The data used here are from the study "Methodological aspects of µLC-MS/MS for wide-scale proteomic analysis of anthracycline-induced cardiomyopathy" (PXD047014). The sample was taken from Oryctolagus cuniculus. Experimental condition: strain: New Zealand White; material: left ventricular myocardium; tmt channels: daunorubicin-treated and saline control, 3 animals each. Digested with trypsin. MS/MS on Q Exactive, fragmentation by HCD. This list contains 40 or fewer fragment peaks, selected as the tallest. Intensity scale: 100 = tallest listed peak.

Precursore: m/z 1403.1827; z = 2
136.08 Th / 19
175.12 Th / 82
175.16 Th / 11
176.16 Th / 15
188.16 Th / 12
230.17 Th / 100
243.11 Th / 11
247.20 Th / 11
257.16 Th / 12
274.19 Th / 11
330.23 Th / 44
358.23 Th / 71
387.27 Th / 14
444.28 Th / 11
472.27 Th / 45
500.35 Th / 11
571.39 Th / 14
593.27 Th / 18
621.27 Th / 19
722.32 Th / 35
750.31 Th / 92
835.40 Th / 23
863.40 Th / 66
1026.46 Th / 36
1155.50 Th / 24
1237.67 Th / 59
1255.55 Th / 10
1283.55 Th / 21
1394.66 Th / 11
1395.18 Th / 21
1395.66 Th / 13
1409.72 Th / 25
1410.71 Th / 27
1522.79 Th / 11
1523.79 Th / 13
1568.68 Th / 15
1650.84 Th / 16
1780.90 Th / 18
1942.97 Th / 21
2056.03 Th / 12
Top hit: [TMT6plex]-QNC[Methylthio]ELYEQLGDYNFQNALLVR
Probability: 99%
Modified residues: a TMT 6/10/11-plex tag on the N-terminus and methylthio (MMTS) blocking on C3 | Theoretical neutral mass: 2804.3465 Da | Precursor error: +1.6 ppm | Bond coverage: 15 of 20 | Protein match: Albumin (ALB, P49065) | Residues: 414-434 | Order not shown by the fragments: G10-D11, Y12-N16
Marked peaks:
136.08 Th / 19 (imm. Y)
175.12 Th / 82 (y1)
175.16 Th / 11 (?)
176.16 Th / 15 (?)
188.16 Th / 12 (?)
230.17 Th / 100 (whole tag)
243.11 Th / 11 (int(QN))
247.20 Th / 11 (?)
257.16 Th / 12 (y2-NH3)
274.19 Th / 11 (y2)
330.23 Th / 44 (a1)
358.23 Th / 71 (b1)
387.27 Th / 14 (y3)
444.28 Th / 11 (a2)
472.27 Th / 45 (b2)
500.35 Th / 11 (y4)
571.39 Th / 14 (y5)
593.27 Th / 18 (a3)
621.27 Th / 19 (b3)
722.32 Th / 35 (a4)
750.31 Th / 92 (b4)
835.40 Th / 23 (a5)
863.40 Th / 66 (b5)
1026.46 Th / 36 (b6)
1155.50 Th / 24 (b7)
1237.67 Th / 59 (y10)
1255.55 Th / 10 (?)
1283.55 Th / 21 (b8)
1394.66 Th / 11 (prec-NH3++)
1395.18 Th / 21 (?)
1395.66 Th / 13 (?)
1409.72 Th / 25 (y12)
1410.71 Th / 27 (y12 13C)
1522.79 Th / 11 (y13)
1523.79 Th / 13 (y13 13C)
1568.68 Th / 15 (b11)
1650.84 Th / 16 (?)
1780.90 Th / 18 (?)
1942.97 Th / 21 (y16)
2056.03 Th / 12 (y17)